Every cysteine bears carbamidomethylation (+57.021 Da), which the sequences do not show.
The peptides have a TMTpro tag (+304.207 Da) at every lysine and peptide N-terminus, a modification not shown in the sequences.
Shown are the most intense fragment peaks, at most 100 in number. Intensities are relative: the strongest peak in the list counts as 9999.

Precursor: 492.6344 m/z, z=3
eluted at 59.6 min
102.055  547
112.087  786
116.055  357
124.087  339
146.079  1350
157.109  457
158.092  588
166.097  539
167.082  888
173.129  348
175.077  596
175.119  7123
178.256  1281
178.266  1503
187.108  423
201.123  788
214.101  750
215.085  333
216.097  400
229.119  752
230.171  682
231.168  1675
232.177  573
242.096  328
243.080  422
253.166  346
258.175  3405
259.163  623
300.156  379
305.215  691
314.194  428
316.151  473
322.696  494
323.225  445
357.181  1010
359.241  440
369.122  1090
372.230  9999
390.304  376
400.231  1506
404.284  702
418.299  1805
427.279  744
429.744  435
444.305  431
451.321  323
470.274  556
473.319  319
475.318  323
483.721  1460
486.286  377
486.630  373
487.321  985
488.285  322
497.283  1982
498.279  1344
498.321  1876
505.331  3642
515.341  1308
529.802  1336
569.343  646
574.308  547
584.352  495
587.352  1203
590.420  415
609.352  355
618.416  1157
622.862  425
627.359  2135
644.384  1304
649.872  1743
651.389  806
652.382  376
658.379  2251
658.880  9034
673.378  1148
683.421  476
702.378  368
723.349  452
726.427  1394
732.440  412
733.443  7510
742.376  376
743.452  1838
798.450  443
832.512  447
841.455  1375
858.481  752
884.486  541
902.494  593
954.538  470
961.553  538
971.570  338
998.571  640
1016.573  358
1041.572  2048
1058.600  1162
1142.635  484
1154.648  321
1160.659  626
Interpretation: LSLDVEALRR
Reliability: very high, 99%
Formula: C58[13C]7H115N17[15N]2O19; Calculated mass: 1474.8792 Da; Mass error: +1.5 ppm; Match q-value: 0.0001; Source protein: Desmoplakin (Dsp, E9Q557); Position in protein: 1669-1678; Taxon: Mus musculus; Neutral mass: 1474.881 Da; Residues whose order the peaks leave open: L8-R9
Fragment annotation: 372.230 = y6^2 | 733.443 = b4 | 175.119 = y1 | 505.331 = b2 | 258.175 = y4^2 | 627.359 = y5-17 | 1041.572 = y9-17 | 498.321 = y4-17 | 743.452 = y6 | 418.299 = b1 | 726.427 = y6-17 | 841.455 = y7-17 | 529.802 = y9^2 | 515.341 = y4 | 644.384 = y5 | 1058.600 = y9 | 618.416 = b3 | 487.321 = b2-18 | 651.389 = b9^2 | 201.123 = internal SL | 112.087 = R-17 immonium | 229.119 = internal LD | 858.481 = y7 | 427.279 = y3-17 | 305.215 = tag ion | 158.092 = y1-17 | 470.274 = internal EALR | 102.055 = E immonium | 961.553 = b6 | 322.696 = y5^2 | 316.151 = internal SLD | 954.538 = y8-17 | 157.109 = y1-18 | 832.512 = b5 | 429.744 = y7^2 | 444.305 = y3 | 314.194 = y2-17 | 590.420 = a3 | 300.156 = internal VEA | 486.286 = y8^2 | 390.304 = a1 | 486.630 = precursor-18^3 | 173.129 = internal SL-28 | 971.570 = y8

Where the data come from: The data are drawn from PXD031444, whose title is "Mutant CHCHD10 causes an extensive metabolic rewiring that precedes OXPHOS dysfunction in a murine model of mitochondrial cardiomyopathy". The sample material stems from Mus musculus. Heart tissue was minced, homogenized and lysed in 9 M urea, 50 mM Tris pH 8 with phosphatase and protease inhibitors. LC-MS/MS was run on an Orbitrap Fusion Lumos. Experimental condition: material: heart. Digestion of the proteins employed trypsin. Acquisition details: instrument Orbitrap Fusion Lumos, fragmentation HCD.